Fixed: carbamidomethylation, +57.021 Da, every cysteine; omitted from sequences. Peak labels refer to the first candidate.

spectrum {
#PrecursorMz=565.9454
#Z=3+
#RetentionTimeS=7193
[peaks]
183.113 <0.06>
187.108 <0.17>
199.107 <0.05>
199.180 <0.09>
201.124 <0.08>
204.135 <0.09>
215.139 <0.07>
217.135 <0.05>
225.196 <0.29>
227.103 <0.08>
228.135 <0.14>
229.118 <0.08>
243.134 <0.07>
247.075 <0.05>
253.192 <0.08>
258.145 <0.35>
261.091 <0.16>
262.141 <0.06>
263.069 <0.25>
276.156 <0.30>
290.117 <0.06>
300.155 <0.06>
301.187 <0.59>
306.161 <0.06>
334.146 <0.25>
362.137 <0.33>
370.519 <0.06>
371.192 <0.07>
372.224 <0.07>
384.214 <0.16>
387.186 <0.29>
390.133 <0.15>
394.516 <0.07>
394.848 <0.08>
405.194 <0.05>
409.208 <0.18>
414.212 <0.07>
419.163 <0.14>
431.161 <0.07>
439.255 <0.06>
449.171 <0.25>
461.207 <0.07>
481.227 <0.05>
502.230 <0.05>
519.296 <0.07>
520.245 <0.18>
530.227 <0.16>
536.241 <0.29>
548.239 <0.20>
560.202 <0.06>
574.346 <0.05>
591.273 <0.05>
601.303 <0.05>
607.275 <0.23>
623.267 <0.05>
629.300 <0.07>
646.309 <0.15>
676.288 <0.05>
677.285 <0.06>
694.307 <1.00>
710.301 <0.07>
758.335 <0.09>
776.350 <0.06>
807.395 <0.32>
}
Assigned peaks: 276.16 (y2 +EK), 405.19 (y3 +E), 536.24 (y4 +M), 607.28 (y5 +A), 694.31 (y6 +S), 807.40 (y7 +I), 187.11 (b2 +SV), 334.15 (b3 +M[Oxidation]), 449.17 (b4 +D), 548.24 (b5 +V), 776.35 (b7 +VE), 258.15 (y2-H2O), 387.19 (y3-H2O), 677.29 (y6-NH3), 431.16 (b4-H2O), 530.23 (b5-H2O), 629.30 (b6-H2O), 758.34 (b7-H2O), 520.25 (a5), 183.11 (int IS-H2O), 201.12 (int IS), 215.14 (int EL-CO), 229.12 (int VE), 243.13 (int EL), 261.09 (int ME), 263.07 (int M[Oxidation]D), 290.12 (int SAM), 362.14 (int VM[Oxidation]D), 390.13 (int MEE), 419.16 (int SAME), 461.21 (int VM[Oxidation]DV)
Candidate: SVM[Oxidation]DVVELISAMEEK
Assignment confidence: 0.99
Mods: oxidation on M3 | Formula: C71H122N16O27S2 | Calculated mass: 1694.8107 Da | Error: +2.2 ppm | Explained intensity: 65% | Cleavages seen: 11 of 14 | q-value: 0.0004 | Observed mass: 1694.814 Da | Peptide ends: one end was not made by the enzyme | Order taken from the database: S1-V2, V6-E7, E14-K15

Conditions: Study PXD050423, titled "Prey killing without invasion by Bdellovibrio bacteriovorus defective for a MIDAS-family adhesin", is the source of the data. The sample: organism: Escherichia coli prey with Bdellovibrio bacteriovorus predator; strain: B. bacteriovorus HD100 Δbd0875 on E. coli S17-1; material: empty bdelloplasts enriched by Percoll gradient; genotype: predator deletion of bd0875 (MIDAS adhesin). Digestion was done with trypsin. Spectra were recorded on Q Exactive using HCD fragmentation.